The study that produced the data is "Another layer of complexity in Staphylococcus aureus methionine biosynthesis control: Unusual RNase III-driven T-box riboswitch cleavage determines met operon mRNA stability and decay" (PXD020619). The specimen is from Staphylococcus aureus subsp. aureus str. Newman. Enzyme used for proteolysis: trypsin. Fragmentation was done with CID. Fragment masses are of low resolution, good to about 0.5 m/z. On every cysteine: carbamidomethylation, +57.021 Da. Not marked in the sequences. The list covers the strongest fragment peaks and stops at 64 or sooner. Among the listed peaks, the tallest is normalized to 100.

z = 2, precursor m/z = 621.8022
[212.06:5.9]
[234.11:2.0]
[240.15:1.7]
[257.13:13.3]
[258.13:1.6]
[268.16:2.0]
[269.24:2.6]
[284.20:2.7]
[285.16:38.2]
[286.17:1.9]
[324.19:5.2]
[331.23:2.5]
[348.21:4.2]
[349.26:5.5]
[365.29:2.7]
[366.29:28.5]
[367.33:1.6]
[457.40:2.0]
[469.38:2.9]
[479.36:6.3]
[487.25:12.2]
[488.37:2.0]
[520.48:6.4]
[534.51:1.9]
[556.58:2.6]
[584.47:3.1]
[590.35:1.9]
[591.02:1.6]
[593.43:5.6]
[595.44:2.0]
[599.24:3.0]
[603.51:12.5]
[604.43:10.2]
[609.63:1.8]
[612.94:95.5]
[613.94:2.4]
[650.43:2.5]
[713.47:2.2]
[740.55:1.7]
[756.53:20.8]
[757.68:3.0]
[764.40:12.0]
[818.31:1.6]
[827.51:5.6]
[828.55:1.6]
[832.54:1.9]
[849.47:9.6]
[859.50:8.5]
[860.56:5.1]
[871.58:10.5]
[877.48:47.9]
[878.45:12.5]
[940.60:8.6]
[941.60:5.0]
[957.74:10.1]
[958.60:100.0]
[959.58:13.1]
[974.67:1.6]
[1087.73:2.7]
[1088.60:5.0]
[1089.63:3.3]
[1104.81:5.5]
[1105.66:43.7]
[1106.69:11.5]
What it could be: {"HFSDYNLPNK[Label:13C(6)15N(2)]": "very strong"}
Modified residues: a heavy SILAC label on K10 | Cleavages seen: 8 of 9 | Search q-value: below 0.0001 | Measured neutral mass: 1241.590 Da | Order taken from the database: N9-K10
Peak identities:
257.13 → a2
268.16 → b2-NH3
269.24 → y2
285.16 → b2
348.21 → y3-H2O
349.26 → y3-NH3
366.29 → y3
367.33 → y3 isotope
469.38 → b4-H2O
479.36 → y4
487.25 → b4
488.37 → b4 isotope
593.43 → y5
612.94 → precursor-H2O++
650.43 → b5
756.53 → y6
757.68 → y6 isotope
764.40 → b6
849.47 → a7
859.50 → b7-H2O
871.58 → y7
877.48 → b7
878.45 → b7 isotope
940.60 → y8-H2O
958.60 → y8
959.58 → y8 isotope
1087.73 → y9-H2O
1105.66 → y9
1106.69 → y9 isotope